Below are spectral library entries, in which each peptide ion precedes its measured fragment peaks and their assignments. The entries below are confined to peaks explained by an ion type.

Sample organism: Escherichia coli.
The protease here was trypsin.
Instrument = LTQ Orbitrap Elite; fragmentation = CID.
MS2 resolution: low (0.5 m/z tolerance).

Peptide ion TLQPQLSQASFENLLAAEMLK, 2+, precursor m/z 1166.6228
<pre>
[391.35,143] (y3),
[520.39,275] (y4),
[568.41,137] (b5),
[591.40,383] (y5),
[662.37,827] (y6),
[681.52,99] (b6),
[750.50,151] (b7-18),
[775.44,328] (y7),
[871.49,168] (y8-17),
[879.54,115] (b8-17),
[888.61,147] (y8),
[949.63,398] (b9-18),
[967.54,177] (b9),
[1002.68,393] (y9),
[1003.58,132] (y9 13C),
[1054.66,72] (b10),
[1131.70,325] (y10),
[1278.82,186] (y11),
[1313.66,88] (b12-17),
[1365.62,613] (y12),
[1366.43,120] (y12 13C),
[1436.66,601] (y13),
[1437.71,111] (y13 13C),
[1557.92,68] (b14),
[1564.80,195] (y14),
[1651.71,1000] (y15),
[1653.01,177] (b15-18),
[1764.98,177] (y16),
[1812.92,133] (b17),
[1990.10,194] (y18)
</pre>
P(correct): 99%

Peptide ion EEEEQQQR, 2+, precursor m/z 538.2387
<pre>
[174.98,359] (y1),
[231.06,32] (a2),
[241.01,505] (b2-18),
[258.98,392] (b2),
[286.06,143] (y2-17),
[303.09,835] (y2),
[370.04,345] (b3-18),
[371.19,28] (b3-18 13C),
[409.10,101] (y6^2),
[414.15,232] (y3-17),
[415.28,24] (y3-17 13C),
[431.19,1000] (y3),
[432.14,206] (y3 13C),
[499.06,526] (b4-18),
[500.01,85] (b4-18 13C),
[529.34,510] (precursor-18^2),
[542.18,106] (y4-17),
[559.21,728] (y4),
[560.17,135] (y4 13C),
[627.16,276] (b5-18),
[628.30,57] (b5-18 13C),
[645.24,69] (b5),
[670.23,42] (y5-18),
[671.28,77] (y5-17),
[672.21,20] (y5-17 13C),
[688.28,318] (y5),
[689.25,67] (y5 13C),
[755.26,262] (b6-18),
[756.37,52] (b6-18 13C),
[773.21,35] (b6),
[817.29,229] (y6),
[883.23,130] (b7-18),
[901.22,61] (b7)
</pre>
P(correct): 99%

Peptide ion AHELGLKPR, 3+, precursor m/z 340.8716
<pre>
[109.95,180] (imm H),
[175.02,245] (y1),
[181.00,196] (a2),
[208.95,714] (b2),
[226.04,163] (b4^2),
[272.05,1000] (y2),
[320.07,129] (b3-18),
[400.17,232] (y3),
[401.35,40] (y3 13C),
[475.46,103] (y8^2),
[508.18,81] (b5),
[570.38,49] (y5)
</pre>
P(correct): 99%